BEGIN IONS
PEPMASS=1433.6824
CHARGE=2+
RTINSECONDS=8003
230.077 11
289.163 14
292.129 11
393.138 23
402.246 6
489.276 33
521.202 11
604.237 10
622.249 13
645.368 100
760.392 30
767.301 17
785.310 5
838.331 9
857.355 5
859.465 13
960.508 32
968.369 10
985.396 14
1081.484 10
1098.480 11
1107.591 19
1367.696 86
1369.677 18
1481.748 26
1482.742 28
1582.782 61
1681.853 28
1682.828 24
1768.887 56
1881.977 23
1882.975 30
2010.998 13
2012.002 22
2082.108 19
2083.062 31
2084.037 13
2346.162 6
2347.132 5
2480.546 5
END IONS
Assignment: NDYQTYAELSVTNPYFTVDGVSLGGR (secure)
PTMs: none; Chemical formula: C127H188N32O44; Monoisotopic mass: 2865.3457 Da; Intensity explained: 86%; Bonds covered: 20 of 25; Species: Escherichia coli; Precursor neutral mass: 2865.350 Da
Annotated peaks:
* 230.077 = b2
* 289.163 = y3
* 292.129 = int. YQ
* 393.138 = b3
* 402.246 = y4
* 489.276 = y5
* 521.202 = b4
* 604.237 = b5-18
* 622.249 = b5
* 645.368 = y7
* 760.392 = y8
* 767.301 = b6-18
* 785.310 = b6
* 838.331 = b7-18
* 859.465 = y9
* 960.508 = y10
* 968.369 = b8-17
* 985.396 = b8
* 1098.480 = b9
* 1107.591 = y11
* 1367.696 = y13
* 1481.748 = y14
* 1482.742 = y14+i
* 1582.782 = y15
* 1681.853 = y16
* 1768.887 = y17
* 1881.977 = y18
* 1882.975 = y18+i
* 2010.998 = y19
* 2012.002 = y19+i
* 2346.162 = y22

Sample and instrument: The sample was digested using trypsin. Spectra were acquired by HCD fragmentation.